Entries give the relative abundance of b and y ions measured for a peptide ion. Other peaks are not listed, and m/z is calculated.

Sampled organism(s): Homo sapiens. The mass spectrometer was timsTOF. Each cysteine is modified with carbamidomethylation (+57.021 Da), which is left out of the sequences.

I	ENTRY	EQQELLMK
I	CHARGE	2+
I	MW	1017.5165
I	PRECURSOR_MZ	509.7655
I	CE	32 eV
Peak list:
889.481 45 y7
872.418 31 b7
761.423 84 y6
633.364 73 y5
628.294 31 b5
515.210 55 b4
504.321 80 y4
391.237 100 y3
278.153 41 y2

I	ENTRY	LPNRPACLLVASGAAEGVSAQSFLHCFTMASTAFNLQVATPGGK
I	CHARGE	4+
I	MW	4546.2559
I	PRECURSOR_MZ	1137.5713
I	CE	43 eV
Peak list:
1035.577 57 b9
984.547 30 y10
932.491 61 b19^2
888.975 75 b18^2
870.504 41 y9
757.420 30 y8
746.409 80 b15^2
710.890 29 b14^2
629.362 78 y7
567.826 100 b10^2
530.293 45 y6
358.208 91 y4

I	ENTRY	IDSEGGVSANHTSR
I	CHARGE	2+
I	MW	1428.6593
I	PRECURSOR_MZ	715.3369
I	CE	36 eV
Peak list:
1316.583 8 y13
1201.556 6 y12
1168.523 7 b12
1114.524 17 y11
1067.475 3 b11
985.481 36 y10
930.416 15 b10
928.460 30 y9
871.438 18 y8
816.373 11 b9
772.370 100 y7
745.336 13 b8
685.338 23 y6
658.304 39 b7
614.300 18 y5
559.236 11 b6
502.214 13 b5
500.258 50 y4
445.193 18 b4
363.199 39 y3
316.150 21 b3
262.151 9 y2
229.118 22 b2

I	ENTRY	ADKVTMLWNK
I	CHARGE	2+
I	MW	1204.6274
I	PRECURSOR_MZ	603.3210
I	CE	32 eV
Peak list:
945.486 42 b8
891.476 43 y7
792.407 100 y6
759.407 55 b7
691.360 37 y5
646.323 50 b6
560.319 37 y4
515.282 68 b5
447.235 46 y3
414.235 14 b4
315.166 53 b3
261.156 46 y2

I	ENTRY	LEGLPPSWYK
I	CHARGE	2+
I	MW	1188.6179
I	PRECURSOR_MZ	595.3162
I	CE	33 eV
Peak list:
1076.541 25 y9
1043.520 19 b9
947.499 48 y8
890.477 36 y7
777.393 88 y6
694.377 42 b7
680.340 52 y5
607.345 53 b6
583.287 41 y4
300.155 91 b3
243.134 100 b2

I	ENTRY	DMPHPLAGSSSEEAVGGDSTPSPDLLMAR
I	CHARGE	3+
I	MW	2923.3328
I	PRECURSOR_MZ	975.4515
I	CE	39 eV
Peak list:
1515.747 38 y15
1416.679 21 y14
1409.600 34 b14
1359.657 22 y13
1340.099 32 b27^2
1338.563 13 b13
1274.579 69 b26^2
1209.521 22 b12
1187.609 11 y11
1100.577 5 y10
999.529 62 y9
963.413 32 b20^2
912.889 25 b19^2
906.414 5 b9
858.417 37 y17^2
815.444 58 y7
793.896 26 y16^2
783.349 43 b16^2
758.377 33 y15^2
754.838 62 b15^2
718.392 53 y6
705.304 49 b14^2
691.323 44 b6
680.332 32 y13^2
669.785 28 b13^2
603.365 28 y5
550.792 51 y10^2
500.268 100 y9^2
377.197 19 y3